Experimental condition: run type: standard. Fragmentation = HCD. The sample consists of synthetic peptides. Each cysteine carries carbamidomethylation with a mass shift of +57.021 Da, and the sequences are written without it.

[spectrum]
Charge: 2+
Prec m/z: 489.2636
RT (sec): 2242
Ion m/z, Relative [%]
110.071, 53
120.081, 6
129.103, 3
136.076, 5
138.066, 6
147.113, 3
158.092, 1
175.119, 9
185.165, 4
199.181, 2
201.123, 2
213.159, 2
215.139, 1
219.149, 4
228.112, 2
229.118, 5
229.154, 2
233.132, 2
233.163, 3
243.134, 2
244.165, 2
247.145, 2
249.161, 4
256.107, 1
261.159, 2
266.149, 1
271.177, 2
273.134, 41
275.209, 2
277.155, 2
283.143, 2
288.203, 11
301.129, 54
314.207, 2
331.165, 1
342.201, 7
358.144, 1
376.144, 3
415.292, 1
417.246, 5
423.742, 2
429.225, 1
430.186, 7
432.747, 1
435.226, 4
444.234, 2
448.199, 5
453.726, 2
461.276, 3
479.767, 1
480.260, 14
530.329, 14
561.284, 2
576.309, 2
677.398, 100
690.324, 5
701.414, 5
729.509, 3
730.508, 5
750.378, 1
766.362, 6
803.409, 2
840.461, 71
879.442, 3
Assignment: HYFLELR (very strong)
Elemental formula: C47H68N12O11
Calculated mass: 976.5131 Da
Precursor mass error: -0.4 ppm
Explained intensity: 79%
Backbone bonds with an ion: 6 of 6
Observed mass: 976.513 Da
Fragment assignments: 110.07 [immonium H]; 120.08 [immonium F]; 136.08 [immonium Y]; 158.09 [y1-17]; 175.12 [y1]; 215.14 [LE-28 internal]; 233.16 [FL-28 internal]; 243.13 [LE internal]; 261.16 [FL internal]; 271.18 [y2-17]; 273.13 [a2]; 288.20 [y2]; 301.13 [b2]; 417.25 [y3]; 430.19 [b3-18]; 448.20 [b3]; 480.26 [prec-18^2]; 530.33 [y4]; 561.28 [b4]; 677.40 [y5]; 690.32 [b5]; 803.41 [b6]; 840.46 [y6]